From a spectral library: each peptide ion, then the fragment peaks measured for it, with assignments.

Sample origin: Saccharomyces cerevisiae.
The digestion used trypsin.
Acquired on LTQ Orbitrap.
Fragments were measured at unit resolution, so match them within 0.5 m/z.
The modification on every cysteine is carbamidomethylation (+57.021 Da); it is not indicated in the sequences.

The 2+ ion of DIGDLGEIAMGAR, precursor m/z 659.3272
201.15;0.061 = a_2, 229.11;0.073
246.25;0.033 = y_2, 268.27;0.012
286.19;0.041, 303.18;0.268 = y_3
382.79;0.015, 383.46;0.025
398.24;0.013, 401.12;0.116 = b_4
415.28;0.011, 434.31;0.473 = y_4
459.29;0.021 = y_9++, 465.22;0.018
468.15;0.042, 469.15;0.017
472.30;0.017, 477.22;0.011
486.36;0.087 = a_5, 496.30;0.045 = b_5-H2O
505.30;0.541 = y_5, 512.38;0.012
514.25;0.371 = b_5, 536.15;0.024
543.18;0.018, 544.34;0.016
545.36;0.168 = y_11++, 553.11;0.019
560.48;0.017, 567.41;0.019
569.41;0.021, 571.26;0.078 = b_6
580.39;0.018, 585.18;0.038
586.46;0.023, 587.40;0.018
593.26;0.015, 596.22;0.011
601.69;0.026, 602.71;0.016
606.81;0.024, 612.52;0.011
614.70;0.018, 615.36;0.024
618.41;0.369 = y_6, 619.57;0.011 = y_6 isotope
621.38;0.021, 622.20;0.015
623.28;0.036, 627.18;0.014
628.17;0.027, 631.21;0.013
635.38;0.013, 636.67;0.044
637.72;0.035, 638.52;0.014
639.68;0.021, 640.31;0.100
641.35;0.177, 642.35;0.040
643.65;0.022, 644.57;0.018
646.62;0.032, 647.49;0.013
649.33;0.049, 650.37;0.191 = parent-H2O++
682.27;0.079 = b_7-H2O, 696.46;0.012
697.39;0.016, 700.28;0.221 = b_7
737.48;0.016, 746.77;0.025
747.50;0.176 = y_7, 753.27;0.020
786.53;0.032, 787.38;0.016
794.71;0.011, 795.33;0.068 = b_8-H2O
804.41;1.000 = y_8, 813.28;0.354 = b_8
853.41;0.013, 856.29;0.018
866.49;0.077 = b_9-H2O, 884.46;0.369 = b_9
902.41;0.011, 917.39;0.286 = y_9
918.47;0.023 = y_9 isotope, 938.95;0.014
990.44;0.011, 997.33;0.072
1015.30;0.357, 1032.45;0.063 = y_10
1054.42;0.023 = b_11-H2O, 1071.70;0.044
1072.48;0.054, 1089.58;0.429 = y_11
1125.41;0.033, 1143.40;0.150 = b_12
1169.67;0.012, 1171.31;0.023
Match confidence: 0.99

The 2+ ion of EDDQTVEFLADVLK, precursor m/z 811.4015
444.25;0.083, 462.23;0.068
468.17;0.052, 472.19;0.094
474.41;0.189 = y_4, 490.51;0.099
511.38;0.074, 520.03;0.084
545.40;0.180 = y_5, 563.63;0.131
571.24;0.115 = b_5-H2O, 573.83;0.054
583.53;0.063, 585.04;0.071
596.41;0.103, 605.21;0.079
630.43;0.118, 631.66;0.056
632.69;0.065, 634.22;0.068
634.84;0.061, 643.45;0.078
647.23;0.073, 648.04;0.073
652.05;0.227, 658.47;0.143 = y_6
667.45;0.062, 670.17;0.142
685.87;0.051, 688.43;0.109 = b_6
689.49;0.066, 693.70;0.080
723.42;0.055, 732.30;0.082
734.52;0.095, 737.96;0.177
739.56;0.124, 744.99;0.124
746.58;0.189, 747.58;0.336
753.42;0.110, 754.37;0.182
759.03;0.051, 766.89;0.124
768.14;0.067, 773.04;0.265
773.86;0.091, 775.74;0.074
781.72;0.275, 782.64;0.181
783.43;0.215, 784.61;0.098
789.40;0.481 = a_7, 793.23;1.000
794.29;0.357, 796.40;0.082
798.79;0.457, 799.52;0.105
802.15;0.248, 802.93;0.091
820.35;0.064, 839.91;0.058
866.49;0.063, 867.55;0.122
868.61;0.091, 900.13;0.058
906.47;0.076, 934.54;0.385 = y_8
937.39;0.081, 938.32;0.182
939.36;0.178, 944.36;0.052
946.81;0.070, 949.27;0.098
952.89;0.078, 957.84;0.068
958.77;0.082, 959.93;0.175
960.70;0.107, 1011.47;0.092
1019.64;0.070, 1032.93;0.090
1033.65;0.091 = y_9, 1071.48;0.054
1074.61;0.087, 1075.35;0.061
1086.35;0.075, 1104.68;0.099
1109.88;0.104, 1130.11;0.136
1134.55;0.164 = y_10, 1141.58;0.075
1142.70;0.060, 1165.79;0.059
1263.29;0.050, 1324.06;0.062
1369.04;0.071, 1370.16;0.107
1446.42;0.061, 1475.50;0.056
Match confidence: 0.99

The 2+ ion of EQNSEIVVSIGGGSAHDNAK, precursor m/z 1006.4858
332.28;0.029 = y_3, 354.06;0.028
423.21;0.053, 441.30;0.026 = b_4-H2O
444.19;0.018, 447.39;0.043 = y_4
484.27;0.021, 502.29;0.059
520.40;0.021, 552.10;0.081
553.27;0.024, 570.29;0.084 = b_5-H2O
584.48;0.041 = y_5, 630.48;0.059
631.42;0.017, 642.32;0.038
648.39;0.231, 649.46;0.078
654.28;0.017, 655.42;0.064 = y_6
665.25;0.042, 666.28;0.034
683.26;0.182 = b_6-H2O, 684.38;0.027
692.36;0.022, 695.44;0.021
712.59;0.066, 713.63;0.021
730.61;0.023, 742.67;0.027
747.46;0.085, 748.52;0.034
752.35;0.028, 753.40;0.019
764.53;0.026, 765.49;0.022
767.48;0.028, 770.13;0.023
782.30;0.265 = b_7-H2O or y_8-NH3, 783.42;0.054
799.48;0.069 = y_8, 800.32;0.044
842.38;0.018, 856.61;0.180 = y_9
859.52;0.065, 860.61;0.025
863.45;0.017, 864.38;0.036
865.47;0.019, 876.52;0.020
877.80;0.080, 878.66;0.043
881.35;0.203 = b_8-H2O, 882.51;0.087
883.30;0.033, 895.49;0.050 = y_10-H2O
896.50;0.034, 899.56;0.081 = b_8
913.44;0.750 = y_10, 915.74;0.016
924.61;0.030, 933.61;0.055
934.57;0.017, 941.82;0.017
950.36;0.024, 965.97;0.018
967.72;0.026, 968.54;0.029 = b_9-H2O
969.60;0.040 = b_9-NH3, 970.57;0.033
979.78;0.037, 982.43;0.046
986.99;0.083, 987.72;0.424
988.68;0.562, 990.05;0.017
991.28;0.019, 997.59;0.018
1026.09;0.021, 1026.71;0.147 = y_11
1063.45;0.048, 1064.51;0.017
1081.45;0.037, 1095.48;0.061
1096.66;0.046, 1113.64;1.000 = y_12
1138.45;0.033, 1194.50;0.034
1195.62;0.024, 1212.63;0.502 = y_13
1293.74;0.031 = y_14-H2O, 1311.68;0.373 = y_14
1424.77;0.107 = y_15, 1547.76;0.021 = b_16-H2O
1553.78;0.025 = y_16, 1565.60;0.058
1662.62;0.054, 1680.34;0.016
1680.96;0.042 = b_17, 1847.73;0.024
Match confidence: 0.99

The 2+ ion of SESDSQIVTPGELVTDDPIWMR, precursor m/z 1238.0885
434.22;0.023, 458.59;0.027
460.35;0.035, 471.42;0.033
472.21;0.081, 476.07;0.026
492.31;0.036 = y_3, 536.06;0.023
539.48;0.035, 599.24;0.035
616.28;0.021 = b_6-H2O, 617.38;0.042 = b_6-NH3
628.87;0.034, 636.44;0.021
694.45;0.043, 700.55;0.038
702.45;0.242 = y_5, 703.20;0.028
712.29;0.028, 717.38;0.033
723.61;0.037, 729.45;0.119 = b_7-H2O
747.37;0.053 = b_7, 759.41;0.024
760.56;0.028, 764.90;0.025
783.87;0.023, 790.64;0.040
791.60;0.034, 793.38;0.032
801.22;0.025, 807.52;0.050
811.38;0.047, 817.47;0.023 = y_6
825.58;0.030, 828.28;0.108 = b_8-H2O
829.59;0.066, 846.31;0.072 = b_8
847.54;0.066, 850.46;0.032
894.21;0.022, 902.44;0.047
912.46;0.031, 929.13;0.090
930.44;0.055 = b_9-NH3, 938.74;0.023
947.48;0.216 = b_9, 948.63;0.101 = b_9 isotope
953.60;0.215, 977.52;0.024
995.47;0.043, 1013.77;0.025
1026.60;0.052 = b_10-H2O, 1033.62;0.109 = y_8
1034.55;0.058 = y_8 isotope, 1044.66;0.034 = b_10
1048.62;0.092, 1065.26;0.035
1066.57;0.303, 1067.70;0.044
1092.37;0.028, 1130.65;0.056
1131.86;0.022, 1132.88;0.026
1159.55;0.030, 1165.31;0.025
1177.64;0.144, 1181.31;0.028
1194.87;0.170 = y_21++, 1195.58;1.000
1199.79;0.021, 1202.67;0.041
1220.47;0.204, 1221.70;0.924
1308.48;0.021, 1425.80;0.023 = b_14-NH3
1432.12;0.093, 1432.92;0.039
1442.48;0.033, 1471.78;0.026
1528.70;0.533 = y_13, 1529.66;0.606 = y_13 isotope
1561.45;0.022, 1579.87;0.027
1611.92;0.021 = y_14-H2O, 1629.60;0.412 = y_14
1630.49;0.575, 1631.23;0.057
1659.14;0.037, 1711.02;0.039 = y_15-H2O
1728.71;0.062, 1730.01;0.144
1747.07;0.026, 1752.78;0.023
1773.86;0.083 = b_17, 1774.64;0.095
1824.52;0.023, 1842.97;0.032
1969.93;0.038 = y_17, 1983.79;0.065
Match confidence: 0.99

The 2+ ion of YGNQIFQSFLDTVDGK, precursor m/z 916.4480
319.30;0.087 = y_3, 335.23;0.047 = b_3
400.33;0.081 = y_4-H2O, 401.21;0.033
418.31;0.050 = y_4, 446.23;0.048 = b_4-NH3
463.24;0.063 = b_4, 513.41;0.032
514.36;0.043, 519.36;0.154 = y_5
531.22;0.099, 542.22;0.158
543.37;0.041, 548.26;0.044 = a_5
558.63;0.043, 559.31;0.119 = b_5-NH3
576.37;0.124 = b_5, 616.44;0.055
634.31;0.297 = y_6, 635.46;0.038 = y_6 isotope
642.46;0.032, 687.23;0.039
689.44;0.047, 694.68;0.036
706.36;0.063 = b_6-NH3, 723.26;0.071
740.56;0.045, 747.47;0.206 = y_7
748.50;0.047 = y_7 isotope, 753.55;0.060
776.65;0.035, 787.97;0.086
799.52;0.037, 806.74;0.035
816.41;0.037, 817.43;0.097
819.54;0.043, 828.59;0.053
833.69;0.063, 834.59;0.103
847.25;0.137, 848.14;0.041
851.50;0.127 = b_7, 852.52;0.034 = b_7 isotope
879.96;0.033, 880.97;0.072
881.78;0.042, 885.37;0.044
890.70;0.036, 893.48;0.031
894.52;0.244 = y_8, 895.44;0.112 = y_8 isotope
898.74;0.260, 899.61;0.102
907.31;0.081 = parent-H2O++, 938.80;0.053
946.71;0.056, 981.49;0.522 = y_9
982.59;0.155 = y_9 isotope, 997.70;0.036
1033.54;0.032, 1067.26;0.033
1068.29;0.044, 1085.40;0.050
1091.52;0.052 = y_10-H2O, 1092.63;0.193 = y_10-NH3
1093.61;0.046 = y_10-NH3 isotope, 1109.70;0.217 = y_10
1110.63;0.063 = y_10 isotope, 1117.07;0.040
1117.80;0.043, 1180.58;0.053 = b_10-H2O
1181.59;0.103 = b_10-NH3, 1198.50;0.060
1199.56;0.035, 1228.53;0.033
1238.61;0.059 = y_11-H2O, 1239.56;0.042
1256.62;1.000 = y_11, 1257.70;0.465 = y_11 isotope
1260.90;0.044, 1264.71;0.067
1265.82;0.042, 1269.62;0.040
1296.60;0.036 = b_11-NH3, 1313.65;0.121 = b_11
1314.58;0.058 = b_11 isotope, 1369.70;0.216 = y_12
1370.85;0.106 = y_12 isotope, 1414.16;0.044
1414.82;0.033 = b_12, 1415.64;0.032 = b_12 isotope
1431.64;0.052, 1432.59;0.038
1495.63;0.075, 1496.70;0.078 = b_13-NH3
1497.78;0.066, 1513.68;0.065 = b_13
1628.55;0.145, 1629.64;0.097
Match confidence: 0.99